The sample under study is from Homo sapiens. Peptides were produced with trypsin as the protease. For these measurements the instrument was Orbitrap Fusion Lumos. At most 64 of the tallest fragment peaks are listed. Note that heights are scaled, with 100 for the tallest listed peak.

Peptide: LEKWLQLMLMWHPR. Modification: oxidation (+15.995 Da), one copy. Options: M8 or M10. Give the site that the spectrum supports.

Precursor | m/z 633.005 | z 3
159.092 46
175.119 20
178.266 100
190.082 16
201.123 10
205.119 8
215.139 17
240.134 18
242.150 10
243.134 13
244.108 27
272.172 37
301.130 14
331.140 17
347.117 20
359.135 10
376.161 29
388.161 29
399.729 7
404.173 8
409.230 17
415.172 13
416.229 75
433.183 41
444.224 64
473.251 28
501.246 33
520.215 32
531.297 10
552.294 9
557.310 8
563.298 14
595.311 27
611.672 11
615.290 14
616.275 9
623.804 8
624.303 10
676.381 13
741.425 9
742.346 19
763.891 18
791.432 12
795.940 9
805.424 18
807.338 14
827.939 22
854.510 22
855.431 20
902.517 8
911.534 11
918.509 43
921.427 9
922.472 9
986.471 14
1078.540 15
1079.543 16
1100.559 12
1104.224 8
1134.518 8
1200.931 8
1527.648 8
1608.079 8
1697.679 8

The modification lies on M10, hence LEKWLQLMLM[Oxidation]WHPR. Localization to M10 is in line with y(5) at 742.346 and y(6) at 855.431; localization to M8 is not.

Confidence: very strong, 99%
Peak assignments:
mz,ion
159.09,imm W
175.12,y(1)
205.12,y(3)++
215.14,a(2)
243.13,b(2)
272.17,y(2)
399.73,b(6)++
409.23,y(3)
444.22,int EKW
552.29,y(12)+++
557.31,b(4)
595.31,y(4)
611.67,prec-CH4SO+++
742.35,y(5)
763.89,y(11)++
791.43,y(6)-CH4SO
795.94,y(12)-CH4SO++
827.94,y(12)++
855.43,y(6)
911.53,b(7)
922.47,y(7)-CH4SO
986.47,y(7)